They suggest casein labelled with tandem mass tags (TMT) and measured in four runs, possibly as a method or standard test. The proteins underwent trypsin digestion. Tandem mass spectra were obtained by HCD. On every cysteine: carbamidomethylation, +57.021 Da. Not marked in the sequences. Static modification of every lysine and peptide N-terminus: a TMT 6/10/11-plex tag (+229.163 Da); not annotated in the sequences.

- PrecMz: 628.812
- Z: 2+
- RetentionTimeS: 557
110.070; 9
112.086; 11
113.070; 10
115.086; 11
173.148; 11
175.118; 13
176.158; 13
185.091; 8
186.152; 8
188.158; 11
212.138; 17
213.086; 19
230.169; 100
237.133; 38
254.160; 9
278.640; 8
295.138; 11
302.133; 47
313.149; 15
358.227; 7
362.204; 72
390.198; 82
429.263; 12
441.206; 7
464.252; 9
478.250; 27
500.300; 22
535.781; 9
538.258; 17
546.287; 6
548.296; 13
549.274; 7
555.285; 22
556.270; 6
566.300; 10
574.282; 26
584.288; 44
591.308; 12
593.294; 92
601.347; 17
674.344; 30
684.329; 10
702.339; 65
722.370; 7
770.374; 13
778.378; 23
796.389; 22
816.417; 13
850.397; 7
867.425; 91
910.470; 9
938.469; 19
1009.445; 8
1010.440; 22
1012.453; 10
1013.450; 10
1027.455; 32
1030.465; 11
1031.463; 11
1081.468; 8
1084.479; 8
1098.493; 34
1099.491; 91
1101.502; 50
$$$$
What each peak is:
y3 +PDA 302.13
y5 +PR 555.29
y7 +SQ 770.37
y8 +P 867.43
b1 +C 390.20
b3 +PS 574.28
b4 +Q 702.34
b6++ +PR 478.25
b8++ +PD 584.29
y4-NH3 441.21
y5-NH3 538.26
y8-NH3 850.40
b3-H2O 556.27
b4-H2O 684.33
b6-NH3 938.47
a1 362.20
a3 546.29
a4 674.34
internal PSQ-H2O 295.14
internal PSQ 313.15
internal PSQPR 566.30
R-NH3 immonium 112.09
intact tag 230.17
Ranking: {"CPSQPRPDA": "99%"}
Mods: only the fixed ones; Theoretical neutral mass: 1255.6182 Da; Explained intensity: 49%; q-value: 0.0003; Stretches of unproven order: P5-R6, P7-D8